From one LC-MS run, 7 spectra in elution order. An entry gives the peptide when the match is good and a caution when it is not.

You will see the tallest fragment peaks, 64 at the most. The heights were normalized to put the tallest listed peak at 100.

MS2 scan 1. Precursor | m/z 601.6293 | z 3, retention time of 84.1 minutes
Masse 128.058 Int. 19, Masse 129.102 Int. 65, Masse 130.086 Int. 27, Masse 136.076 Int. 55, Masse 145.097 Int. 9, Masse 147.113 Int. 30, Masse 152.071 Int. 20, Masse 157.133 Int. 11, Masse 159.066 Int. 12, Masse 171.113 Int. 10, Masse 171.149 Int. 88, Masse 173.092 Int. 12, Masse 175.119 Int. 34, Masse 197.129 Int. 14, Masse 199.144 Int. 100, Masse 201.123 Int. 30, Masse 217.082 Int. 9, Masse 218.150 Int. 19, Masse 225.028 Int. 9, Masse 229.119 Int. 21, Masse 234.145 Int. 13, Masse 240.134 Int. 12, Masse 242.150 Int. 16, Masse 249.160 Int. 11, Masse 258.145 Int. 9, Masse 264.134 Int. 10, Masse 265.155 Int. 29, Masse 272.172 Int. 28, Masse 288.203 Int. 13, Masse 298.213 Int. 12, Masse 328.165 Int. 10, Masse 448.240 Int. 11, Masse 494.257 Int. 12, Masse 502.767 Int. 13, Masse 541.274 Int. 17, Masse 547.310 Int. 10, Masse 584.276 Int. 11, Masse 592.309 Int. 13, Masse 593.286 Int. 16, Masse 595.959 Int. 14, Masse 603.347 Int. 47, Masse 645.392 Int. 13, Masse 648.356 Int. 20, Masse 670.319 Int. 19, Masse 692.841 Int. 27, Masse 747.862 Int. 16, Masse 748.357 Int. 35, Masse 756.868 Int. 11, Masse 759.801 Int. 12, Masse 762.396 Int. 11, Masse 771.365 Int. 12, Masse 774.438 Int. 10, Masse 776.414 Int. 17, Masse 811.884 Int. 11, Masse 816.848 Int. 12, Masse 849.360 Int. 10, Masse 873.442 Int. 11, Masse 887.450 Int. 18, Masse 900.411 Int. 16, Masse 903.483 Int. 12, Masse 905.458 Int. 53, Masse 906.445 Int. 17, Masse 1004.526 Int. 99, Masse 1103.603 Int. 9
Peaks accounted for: 147.113 = y1 +K, 645.392 = y5, 774.438 = y6 +E, 903.483 = y7 +E, 541.274 = b4, 670.319 = b5 +E, 771.365 = b6 +T, 900.411 = b7 +E, 129.102 = y1-H2O, 130.086 = y1-NH3, 258.145 = y2-H2O, 595.959 = parent-NH3^3+
Leading candidate: (ac)-RNLDETEEELQKEK (prob. 35%)

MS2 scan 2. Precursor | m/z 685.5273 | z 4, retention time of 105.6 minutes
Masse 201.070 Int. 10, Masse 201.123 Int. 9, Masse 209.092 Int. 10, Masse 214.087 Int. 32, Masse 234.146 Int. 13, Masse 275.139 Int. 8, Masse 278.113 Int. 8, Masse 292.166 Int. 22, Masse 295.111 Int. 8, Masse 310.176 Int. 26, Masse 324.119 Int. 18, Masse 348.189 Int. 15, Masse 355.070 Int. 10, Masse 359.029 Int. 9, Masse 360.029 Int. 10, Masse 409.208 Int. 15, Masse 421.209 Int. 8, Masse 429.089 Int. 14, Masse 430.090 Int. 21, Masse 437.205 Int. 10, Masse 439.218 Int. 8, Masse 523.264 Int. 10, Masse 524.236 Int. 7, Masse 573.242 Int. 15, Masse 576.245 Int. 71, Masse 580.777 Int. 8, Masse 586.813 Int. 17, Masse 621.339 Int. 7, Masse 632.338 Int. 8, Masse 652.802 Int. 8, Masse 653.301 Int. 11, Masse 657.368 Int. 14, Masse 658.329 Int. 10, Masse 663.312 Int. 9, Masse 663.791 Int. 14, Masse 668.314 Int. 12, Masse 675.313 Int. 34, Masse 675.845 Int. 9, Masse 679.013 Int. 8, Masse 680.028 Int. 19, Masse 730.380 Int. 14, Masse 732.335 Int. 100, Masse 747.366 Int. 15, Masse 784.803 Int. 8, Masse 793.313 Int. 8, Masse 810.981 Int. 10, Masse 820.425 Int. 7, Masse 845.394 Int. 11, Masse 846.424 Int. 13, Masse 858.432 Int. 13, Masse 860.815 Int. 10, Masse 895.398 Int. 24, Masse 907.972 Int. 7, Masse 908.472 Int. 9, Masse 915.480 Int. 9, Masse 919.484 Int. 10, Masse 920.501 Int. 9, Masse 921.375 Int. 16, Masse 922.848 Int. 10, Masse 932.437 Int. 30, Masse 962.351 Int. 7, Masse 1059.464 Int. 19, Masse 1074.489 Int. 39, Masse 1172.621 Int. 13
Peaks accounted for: 234.146 = y2 +SK, 348.189 = y3 +N, 576.245 = y4 +C(nem), 675.313 = y5 +V, 732.335 = y6 +G, 895.398 = y7 +Y, 292.166 = b2 +YK, 421.209 = b7^2+, 922.848 = b15^2+, 275.139 = b2-NH3
Leading candidate: YKYEAVSDERDSAYNYGVC(nem)NSK with an iron(III) ion in place of three protons (+52.911 Da) (unlocalised) (prob. 40%)

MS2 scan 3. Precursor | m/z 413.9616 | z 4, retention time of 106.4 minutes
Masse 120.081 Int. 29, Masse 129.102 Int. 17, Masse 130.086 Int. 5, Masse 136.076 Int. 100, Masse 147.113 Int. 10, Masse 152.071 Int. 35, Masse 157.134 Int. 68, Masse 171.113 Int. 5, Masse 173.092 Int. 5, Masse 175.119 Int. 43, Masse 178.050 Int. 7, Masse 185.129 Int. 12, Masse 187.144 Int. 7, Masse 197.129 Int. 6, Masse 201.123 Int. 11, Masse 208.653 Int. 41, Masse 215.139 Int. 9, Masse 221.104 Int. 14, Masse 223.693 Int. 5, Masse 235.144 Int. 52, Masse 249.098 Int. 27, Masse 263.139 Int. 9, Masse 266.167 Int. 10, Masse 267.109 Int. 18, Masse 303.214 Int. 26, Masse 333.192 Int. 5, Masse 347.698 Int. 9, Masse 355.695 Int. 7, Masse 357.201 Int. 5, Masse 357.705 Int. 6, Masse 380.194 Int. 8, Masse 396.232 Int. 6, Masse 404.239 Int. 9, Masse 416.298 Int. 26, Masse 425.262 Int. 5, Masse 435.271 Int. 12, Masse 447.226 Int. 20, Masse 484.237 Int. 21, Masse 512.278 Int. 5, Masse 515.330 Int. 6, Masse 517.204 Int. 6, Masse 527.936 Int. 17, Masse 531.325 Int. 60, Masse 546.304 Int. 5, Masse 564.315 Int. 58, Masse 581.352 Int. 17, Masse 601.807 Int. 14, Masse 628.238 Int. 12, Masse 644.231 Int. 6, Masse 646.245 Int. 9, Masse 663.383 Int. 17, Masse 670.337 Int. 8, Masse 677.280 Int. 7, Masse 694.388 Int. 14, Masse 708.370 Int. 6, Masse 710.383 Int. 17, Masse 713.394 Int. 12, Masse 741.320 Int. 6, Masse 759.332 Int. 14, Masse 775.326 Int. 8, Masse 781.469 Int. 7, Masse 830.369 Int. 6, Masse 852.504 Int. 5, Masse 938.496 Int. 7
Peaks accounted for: 175.119 = y1 +R, 303.214 = y2 +K, 416.298 = y3 +I, 208.653 = y3^2+, 531.325 = y4 +D, 266.167 = y4^2+, 694.388 = y5 +Y, 347.698 = y5^2+, 404.239 = y6^2+ +L, 512.278 = y8^2+ +TD, 670.337 = y10^2+ +H(ox)Y, 447.226 = y10^3+, 527.936 = y12^3+ +LE, 185.129 = b2 +AL, 157.134 = a2, 136.076 = immonium Y
Leading candidate: ALEH(ox)YTDLYDIKR (prob. 40%)

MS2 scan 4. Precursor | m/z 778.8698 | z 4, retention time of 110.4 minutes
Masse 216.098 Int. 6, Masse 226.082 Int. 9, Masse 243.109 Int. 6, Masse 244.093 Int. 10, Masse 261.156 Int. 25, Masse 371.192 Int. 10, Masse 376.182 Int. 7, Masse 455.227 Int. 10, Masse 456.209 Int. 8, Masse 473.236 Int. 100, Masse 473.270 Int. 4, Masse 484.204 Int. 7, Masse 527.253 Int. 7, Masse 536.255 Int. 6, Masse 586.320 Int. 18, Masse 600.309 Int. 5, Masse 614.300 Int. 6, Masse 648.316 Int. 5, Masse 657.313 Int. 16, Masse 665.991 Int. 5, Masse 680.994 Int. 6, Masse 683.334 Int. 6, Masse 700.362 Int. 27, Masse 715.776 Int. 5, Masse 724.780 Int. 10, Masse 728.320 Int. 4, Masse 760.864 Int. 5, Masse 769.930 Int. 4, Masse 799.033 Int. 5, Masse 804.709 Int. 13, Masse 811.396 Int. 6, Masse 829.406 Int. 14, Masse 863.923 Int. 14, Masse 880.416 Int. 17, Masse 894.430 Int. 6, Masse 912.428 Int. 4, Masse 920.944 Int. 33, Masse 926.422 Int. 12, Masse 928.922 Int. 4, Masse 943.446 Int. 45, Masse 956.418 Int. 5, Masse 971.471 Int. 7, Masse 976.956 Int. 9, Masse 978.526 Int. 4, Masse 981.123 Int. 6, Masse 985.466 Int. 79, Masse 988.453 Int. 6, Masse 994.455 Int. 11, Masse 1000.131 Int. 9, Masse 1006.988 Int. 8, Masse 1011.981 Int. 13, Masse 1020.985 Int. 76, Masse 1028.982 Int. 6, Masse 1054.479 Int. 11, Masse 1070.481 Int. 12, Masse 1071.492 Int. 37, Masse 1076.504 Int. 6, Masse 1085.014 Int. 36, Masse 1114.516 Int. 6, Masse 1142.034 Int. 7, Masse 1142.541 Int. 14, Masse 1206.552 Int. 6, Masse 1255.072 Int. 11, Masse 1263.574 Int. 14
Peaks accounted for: 261.156 = y2 +NK, 376.182 = y3 +D, 473.236 = y4 +P, 586.320 = y5 +L, 700.362 = y6 +N, 829.406 = y7 +E, 943.446 = y8 +N, 536.255 = y9^2+ +Q, 1142.541 = y10 +A, 981.123 = y25^3+, 1000.131 = y26^3+ +G, 894.430 = b8, 1114.516 = b10 +YG, 614.300 = b11^2+ +L, 863.923 = b15^2+, 920.944 = b16^2+ +N, 985.466 = b17^2+ +E, 657.313 = b17^3+, 1020.985 = b18^2+ +A, 680.994 = b18^3+, 1085.014 = b19^2+ +Q, 1142.034 = b20^2+ +N, 1206.552 = b21^2+ +E, 804.709 = b21^3+, 1263.574 = b22^2+ +N, 880.416 = b23^3+ +L, 455.227 = y4-H2O, 456.209 = y4-NH3, 683.334 = y6-NH3, 811.396 = y7-H2O, 926.422 = y8-NH3, 1054.479 = y9-NH3, 527.253 = y9-H2O^2+, 912.428 = b16-NH3^2+, 976.956 = b17-NH3^2+, 1011.981 = b18-H2O^2+, 1076.504 = b19-NH3^2+, 1255.072 = b22-NH3^2+, 216.098 = internal-TN, 226.082 = internal-NE-H2O, 243.109 = internal-QN, 244.093 = internal-NE
Leading candidate: IGITNHEEYGLVREDNEAQNENLPDNK isolated at M+1 (prob. 99%)
Molecular formula: C130H203N39O50 | Theoretical neutral mass: 3110.4541 Da | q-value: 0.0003 | Organism: Drosophila melanogaster

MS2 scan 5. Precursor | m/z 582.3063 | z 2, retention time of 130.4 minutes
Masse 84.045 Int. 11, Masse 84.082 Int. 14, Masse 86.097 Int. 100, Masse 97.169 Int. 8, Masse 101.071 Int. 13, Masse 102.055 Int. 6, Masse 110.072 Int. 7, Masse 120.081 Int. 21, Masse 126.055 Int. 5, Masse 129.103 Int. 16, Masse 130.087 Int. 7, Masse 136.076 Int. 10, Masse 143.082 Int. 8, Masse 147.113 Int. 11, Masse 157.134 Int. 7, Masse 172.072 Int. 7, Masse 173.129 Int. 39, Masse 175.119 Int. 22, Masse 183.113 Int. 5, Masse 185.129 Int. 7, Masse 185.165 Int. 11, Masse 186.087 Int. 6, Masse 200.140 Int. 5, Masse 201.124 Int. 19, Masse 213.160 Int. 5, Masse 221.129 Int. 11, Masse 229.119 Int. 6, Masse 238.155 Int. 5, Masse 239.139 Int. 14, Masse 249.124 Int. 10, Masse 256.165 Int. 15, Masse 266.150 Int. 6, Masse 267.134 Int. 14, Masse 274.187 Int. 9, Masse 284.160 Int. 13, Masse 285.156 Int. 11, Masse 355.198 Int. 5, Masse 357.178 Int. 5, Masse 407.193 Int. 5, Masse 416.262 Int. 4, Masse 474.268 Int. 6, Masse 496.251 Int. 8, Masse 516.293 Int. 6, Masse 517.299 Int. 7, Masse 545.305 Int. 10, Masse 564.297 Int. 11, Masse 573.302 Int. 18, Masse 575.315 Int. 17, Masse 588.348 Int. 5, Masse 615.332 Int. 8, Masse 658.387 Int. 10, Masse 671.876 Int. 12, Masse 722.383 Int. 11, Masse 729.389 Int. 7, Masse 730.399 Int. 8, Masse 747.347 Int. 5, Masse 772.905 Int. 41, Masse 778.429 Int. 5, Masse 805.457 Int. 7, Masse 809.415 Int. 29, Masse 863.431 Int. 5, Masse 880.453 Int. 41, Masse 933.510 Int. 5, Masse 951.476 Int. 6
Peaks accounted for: 175.119 = y1 +R, 274.187 = y2 +V, 474.268 = y4 +AE, 575.315 = y5 +T, 722.383 = y6 +F, 809.415 = y7 +S, 880.453 = y8 +A, 284.160 = b2 +(ac)-QL, 355.198 = b3 +A, 863.431 = y8-NH3, 266.150 = b2-H2O, 267.134 = b2-NH3, 143.082 = a1, 256.165 = a2, 573.302 = parent-H2O^2+, 157.134 = internal-LA-CO, 185.129 = internal-LA, 201.124 = internal-EV-CO, 221.129 = internal-FT-CO, 229.119 = internal-EV, 249.124 = internal-FT, 407.193 = internal-ASFT, 84.045 = immonium E-H2O, 86.097 = immonium L/I, 101.071 = immonium Q, 102.055 = immonium E, 120.081 = immonium F
Leading candidate: (ac)-QLASFTAEVR (prob. 55%)

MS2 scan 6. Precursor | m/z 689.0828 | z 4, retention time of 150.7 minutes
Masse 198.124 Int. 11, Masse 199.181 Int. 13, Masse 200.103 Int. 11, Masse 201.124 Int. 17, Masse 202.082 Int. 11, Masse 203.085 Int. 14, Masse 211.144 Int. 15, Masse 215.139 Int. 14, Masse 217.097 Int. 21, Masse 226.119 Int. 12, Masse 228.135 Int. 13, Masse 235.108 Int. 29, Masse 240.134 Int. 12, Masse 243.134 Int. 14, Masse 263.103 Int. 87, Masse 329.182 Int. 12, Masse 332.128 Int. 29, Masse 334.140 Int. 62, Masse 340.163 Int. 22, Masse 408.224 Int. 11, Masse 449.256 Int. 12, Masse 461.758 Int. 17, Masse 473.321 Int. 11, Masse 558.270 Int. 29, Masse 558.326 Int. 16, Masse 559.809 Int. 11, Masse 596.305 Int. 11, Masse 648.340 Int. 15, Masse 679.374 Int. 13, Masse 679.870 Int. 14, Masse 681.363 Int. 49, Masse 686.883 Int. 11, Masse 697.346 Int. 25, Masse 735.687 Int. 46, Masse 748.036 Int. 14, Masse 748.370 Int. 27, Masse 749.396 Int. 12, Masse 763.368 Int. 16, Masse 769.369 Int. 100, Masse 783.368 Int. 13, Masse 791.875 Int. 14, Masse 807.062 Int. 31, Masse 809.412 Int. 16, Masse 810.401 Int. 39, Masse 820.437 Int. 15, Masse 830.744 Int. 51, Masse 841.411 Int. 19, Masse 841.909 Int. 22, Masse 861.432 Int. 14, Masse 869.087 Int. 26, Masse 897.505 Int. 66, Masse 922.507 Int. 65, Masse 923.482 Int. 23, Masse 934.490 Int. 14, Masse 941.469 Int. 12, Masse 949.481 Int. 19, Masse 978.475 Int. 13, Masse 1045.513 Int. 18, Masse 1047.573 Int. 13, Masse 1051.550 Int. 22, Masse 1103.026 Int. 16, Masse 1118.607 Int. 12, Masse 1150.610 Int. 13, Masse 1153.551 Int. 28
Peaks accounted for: 473.321 = y4, 749.396 = y6 +M(ox)E, 820.437 = y7 +A, 949.481 = y8 +E, 596.305 = y10^2+ +LE, 1045.513 = y18^2+, 697.346 = y18^3+, 1103.026 = y19^2+ +D, 735.687 = y19^3+, 1153.551 = y20^2+ +T, 769.369 = y20^3+, 807.062 = y21^3+ +L, 830.744 = y22^3+ +A, 869.087 = y23^3+ +D, 263.103 = b2 +FD, 334.140 = b3 +A, 235.108 = a2
Leading candidate: FDALTDGAEQRELDLEEAM(ox)EVAKR isolated at M+1 (prob. 90%)
Molecular formula: C115H186N32O44S | Theoretical neutral mass: 2751.3021 Da | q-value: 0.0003 | Organism: Drosophila melanogaster

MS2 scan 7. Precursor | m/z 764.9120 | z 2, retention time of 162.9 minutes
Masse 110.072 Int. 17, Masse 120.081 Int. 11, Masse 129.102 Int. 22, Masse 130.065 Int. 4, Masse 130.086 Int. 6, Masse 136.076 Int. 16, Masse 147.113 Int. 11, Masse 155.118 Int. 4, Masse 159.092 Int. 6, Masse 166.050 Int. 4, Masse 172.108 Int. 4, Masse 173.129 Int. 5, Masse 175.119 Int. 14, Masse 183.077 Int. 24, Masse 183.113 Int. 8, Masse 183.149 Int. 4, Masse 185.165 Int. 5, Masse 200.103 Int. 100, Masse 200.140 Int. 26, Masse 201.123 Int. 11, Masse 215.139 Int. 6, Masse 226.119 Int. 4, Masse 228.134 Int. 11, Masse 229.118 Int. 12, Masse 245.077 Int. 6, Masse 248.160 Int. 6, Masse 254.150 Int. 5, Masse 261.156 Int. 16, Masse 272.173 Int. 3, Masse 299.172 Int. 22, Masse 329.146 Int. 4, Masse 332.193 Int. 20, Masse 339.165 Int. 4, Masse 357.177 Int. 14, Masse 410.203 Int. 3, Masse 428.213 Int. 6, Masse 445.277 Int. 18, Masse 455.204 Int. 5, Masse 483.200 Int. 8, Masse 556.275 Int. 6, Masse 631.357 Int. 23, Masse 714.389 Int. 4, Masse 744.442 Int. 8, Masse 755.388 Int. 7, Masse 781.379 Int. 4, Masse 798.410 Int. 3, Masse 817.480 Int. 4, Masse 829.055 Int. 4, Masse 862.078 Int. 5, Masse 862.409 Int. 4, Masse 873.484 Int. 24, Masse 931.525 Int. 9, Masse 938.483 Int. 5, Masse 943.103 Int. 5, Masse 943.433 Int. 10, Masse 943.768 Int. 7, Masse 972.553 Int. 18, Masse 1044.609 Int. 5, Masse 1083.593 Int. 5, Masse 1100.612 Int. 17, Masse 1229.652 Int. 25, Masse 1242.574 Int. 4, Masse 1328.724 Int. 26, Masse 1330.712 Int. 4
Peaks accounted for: 147.113 = y1 +K, 261.156 = y2 +N, 332.193 = y3 +A, 445.277 = y4 +L, 631.357 = y5 +W, 744.442 = y6 +I, 873.484 = y7 +E, 972.553 = y8 +V, 1100.612 = y9 +Q, 1229.652 = y10 +E, 1328.724 = y11 +V, 200.103 = b2 +AQ, 299.172 = b3 +V, 428.213 = b4 +E, 556.275 = b5 +Q, 129.102 = y1-H2O, 130.086 = y1-NH3, 1083.593 = y9-NH3, 183.077 = b2-NH3, 410.203 = b4-H2O, 172.108 = a2, 200.140 = internal-QV-CO, 201.123 = internal-VE-CO, 228.134 = internal-QV, 229.118 = internal-VE, 339.165 = internal-QVE-H2O, 357.177 = internal-QVE, 159.092 = immonium W
Leading candidate: AQVEQVEIWLANK isolated at M+1 (prob. 99%)
Molecular formula: C69H110N18O21 | Theoretical neutral mass: 1526.8093 Da | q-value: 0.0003 | Organism: Drosophila melanogaster

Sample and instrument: Sample organism: Drosophila melanogaster. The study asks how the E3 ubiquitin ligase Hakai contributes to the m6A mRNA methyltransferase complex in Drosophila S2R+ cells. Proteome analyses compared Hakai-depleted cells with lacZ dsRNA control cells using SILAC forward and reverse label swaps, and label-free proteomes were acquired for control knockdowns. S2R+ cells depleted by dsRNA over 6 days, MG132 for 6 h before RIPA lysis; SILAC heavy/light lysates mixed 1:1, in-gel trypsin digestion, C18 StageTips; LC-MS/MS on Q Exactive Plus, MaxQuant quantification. Sample conditions: strain: S2R+; material: cells; genotype: control knockdown (lacZ dsRNA). Proteins were cut into peptides with trypsin. Spectra were recorded on Q Exactive Plus using HCD fragmentation.